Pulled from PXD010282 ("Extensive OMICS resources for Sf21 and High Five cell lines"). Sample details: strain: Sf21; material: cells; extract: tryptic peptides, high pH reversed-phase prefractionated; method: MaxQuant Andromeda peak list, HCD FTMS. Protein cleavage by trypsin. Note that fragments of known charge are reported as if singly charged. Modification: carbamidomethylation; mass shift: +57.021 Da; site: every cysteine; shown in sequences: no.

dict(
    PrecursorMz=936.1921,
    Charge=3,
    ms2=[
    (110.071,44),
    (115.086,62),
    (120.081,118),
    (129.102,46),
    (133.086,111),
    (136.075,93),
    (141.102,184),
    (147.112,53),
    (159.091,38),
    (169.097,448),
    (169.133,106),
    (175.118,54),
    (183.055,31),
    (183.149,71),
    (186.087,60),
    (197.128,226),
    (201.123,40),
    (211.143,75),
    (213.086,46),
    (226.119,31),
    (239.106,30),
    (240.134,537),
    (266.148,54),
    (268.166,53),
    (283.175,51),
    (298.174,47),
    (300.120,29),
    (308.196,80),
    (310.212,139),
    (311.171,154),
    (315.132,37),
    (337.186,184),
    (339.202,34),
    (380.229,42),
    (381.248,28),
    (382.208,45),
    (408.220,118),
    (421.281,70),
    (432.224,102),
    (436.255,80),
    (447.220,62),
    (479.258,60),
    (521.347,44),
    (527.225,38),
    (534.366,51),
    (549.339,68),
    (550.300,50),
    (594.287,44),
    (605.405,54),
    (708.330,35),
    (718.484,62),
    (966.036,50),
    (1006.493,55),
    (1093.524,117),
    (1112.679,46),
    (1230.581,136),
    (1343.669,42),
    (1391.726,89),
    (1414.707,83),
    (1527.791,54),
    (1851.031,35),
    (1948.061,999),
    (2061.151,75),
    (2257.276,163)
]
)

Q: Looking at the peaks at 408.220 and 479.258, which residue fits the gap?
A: Observed difference: 71.038. Matching residue: alanine (A). Residue mass: 71.037.

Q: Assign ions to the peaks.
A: 147.11 (y1 +K), 447.22 (y4 +GQD), 594.29 (y5 +F), 708.33 (y6 +N), 1006.49 (y9 +AVQ), 1093.52 (y10 +S), 1230.58 (y11 +H), 1343.67 (y12 +L), 1414.71 (y13 +A), 1527.79 (y14 +L), 1948.06 (y18), 2061.15 (y19 +L), 2257.28 (y21 +PV), 240.13 (b3 +AAP), 311.17 (b4 +A), 408.22 (b5 +P), 479.26 (b6 +A), 550.30 (b7 +A), 129.10 (y1-H2O), 115.09 (a2), 283.18 (a4), 380.23 (a5), 141.10 (int(AP-CO)), 169.10 (int(AP)), 169.13 (int(PV-CO)), 183.15 (int(LP-CO)), 186.09 (int(GQ)), 197.13 (int(PV)), 211.14 (int(LP)), 266.15 (int(PAP)), 268.17 (int(APV)), 308.20 (int(LPP)), 310.21 (int(PVL)), 337.19 (int(APAP)), 339.20 (int(AAPV)), 381.25 (int(APVL)), 421.28 (int(LPPL)), 436.26 (int(PAAPV)), 534.37 (int(PPLLL)), 549.34 (int(PAAPVL)), 605.41 (int(PPLLLA)), 110.07 (imm(H)), 120.08 (imm(F))

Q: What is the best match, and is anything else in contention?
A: AAPAPAAPVLPPLLLALHSAVQNFGQDK (confidence 0.98)

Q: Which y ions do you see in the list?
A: y1, y4, y5, y6, y9, y10, y11, y12, y13, y14, y18, y19 and y21.

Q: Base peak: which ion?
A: Ion: y18. m/z: 1948.061. Corresponds to the last 18 residues (PPLLLALHSAVQNFGQDK), charge 1+.

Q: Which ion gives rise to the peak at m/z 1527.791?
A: m/z: 1527.791 | Ion: y14 | Description: the last 14 residues (LALHSAVQNFGQDK), charge 1+

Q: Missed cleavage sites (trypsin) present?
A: Missed cleavages: none.